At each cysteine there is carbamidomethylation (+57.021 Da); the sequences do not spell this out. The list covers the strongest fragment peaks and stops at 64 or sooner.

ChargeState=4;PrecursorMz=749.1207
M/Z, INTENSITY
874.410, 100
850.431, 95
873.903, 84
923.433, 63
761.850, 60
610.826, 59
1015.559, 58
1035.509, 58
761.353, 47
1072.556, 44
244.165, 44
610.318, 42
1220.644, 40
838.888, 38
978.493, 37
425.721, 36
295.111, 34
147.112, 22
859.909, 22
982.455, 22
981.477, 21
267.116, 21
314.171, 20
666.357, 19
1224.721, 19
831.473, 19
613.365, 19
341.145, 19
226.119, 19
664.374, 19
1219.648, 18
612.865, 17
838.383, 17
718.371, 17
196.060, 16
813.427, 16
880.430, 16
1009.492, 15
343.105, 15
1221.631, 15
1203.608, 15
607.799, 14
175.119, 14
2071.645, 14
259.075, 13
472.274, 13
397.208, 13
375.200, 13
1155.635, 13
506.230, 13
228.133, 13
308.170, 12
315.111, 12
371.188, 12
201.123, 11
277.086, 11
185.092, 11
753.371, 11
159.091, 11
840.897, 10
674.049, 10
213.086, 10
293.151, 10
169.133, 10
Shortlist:
- HGIIEIGENNHFCPGAVIGGAPQDLSYK (0.90)
Mods: only the fixed ones
Chemical formula: C132H201N37O41S
Monoisotopic mass: 2992.4501 Da
Precursor error: +1.2 ppm
Cleavages seen: 12 of 27
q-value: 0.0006
Stretches of unproven order: H1-I3, I4-H11, F12-C13, P14-G15, G20-A21, Q23-L25, S26-Y27
Fragment annotation:
147.112 y1
226.119 PGA internal
228.133 GAV internal
293.151 y2-17
308.170 b3
315.111 CPG internal
341.145 PQD internal
397.208 y3
425.721 y7^2
607.799 b11^2
753.371 y6
761.353 b13^2
761.850 b13^2+i
838.383 b15^2
850.431 y7
873.903 b16^2
874.410 b16^2+i
923.433 b17^2
978.493 y9
1035.509 y10

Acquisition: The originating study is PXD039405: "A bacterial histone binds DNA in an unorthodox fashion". Experimental condition: organism: Bdellovibrio bacteriovorus; material: cells; extract: whole cell extract; method: Q Exactive, HCD, 120 min gradient. Digest: trypsin. Fragmentation = HCD.